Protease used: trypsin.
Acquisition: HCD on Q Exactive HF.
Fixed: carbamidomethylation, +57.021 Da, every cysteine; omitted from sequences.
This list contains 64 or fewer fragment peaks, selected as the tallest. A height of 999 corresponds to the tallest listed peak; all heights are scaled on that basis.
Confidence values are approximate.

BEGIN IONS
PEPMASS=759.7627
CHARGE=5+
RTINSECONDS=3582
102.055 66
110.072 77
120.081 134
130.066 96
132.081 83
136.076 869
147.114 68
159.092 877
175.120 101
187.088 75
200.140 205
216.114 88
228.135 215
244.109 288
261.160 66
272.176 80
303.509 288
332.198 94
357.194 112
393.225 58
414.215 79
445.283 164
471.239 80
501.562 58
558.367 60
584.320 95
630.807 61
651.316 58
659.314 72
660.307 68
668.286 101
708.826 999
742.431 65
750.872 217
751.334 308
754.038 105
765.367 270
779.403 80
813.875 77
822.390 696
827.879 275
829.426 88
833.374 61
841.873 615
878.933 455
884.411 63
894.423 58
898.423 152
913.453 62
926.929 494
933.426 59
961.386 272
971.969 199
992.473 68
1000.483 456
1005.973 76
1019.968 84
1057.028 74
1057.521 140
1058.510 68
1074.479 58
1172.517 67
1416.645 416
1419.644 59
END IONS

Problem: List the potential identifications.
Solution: LAHEQLHN[Deamidated]GTGTGSDYLGWINLPFDYDKEEFAR [fairly high, 90%]

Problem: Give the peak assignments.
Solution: imm. E (102.055), imm. H (110.072), imm. F (120.081), imm. Y (136.076), imm. W (159.092), y1 (175.120), int(IN-CO) (200.140), int(GW-CO) (216.114), int(IN) (228.135), int(GW) (244.109), int(LGW) (357.194), y3 (393.225), int(WIN) (414.215), int(GWIN) (471.239), b12^2 (630.807), y5 (651.316), b13^2 (659.314), y10^2 (660.307), y11^2 (708.826), b15-H2O^2 (751.334), y12^2 (765.367), y6 (779.403), y13-NH3^2 (813.875), y13^2 (822.390), b7 (829.426), b16-NH3^2 (833.374), b16^2 (841.873), y14^2 (878.933), y7 (894.423), b17^2 (898.423), b18^2 (926.929), y15^2 (971.969), y16^2 (1000.483), b19^2 (1019.968), y17^2 (1057.028), y17^2 iso1 (1057.521), y9 (1172.517), y11 (1416.645)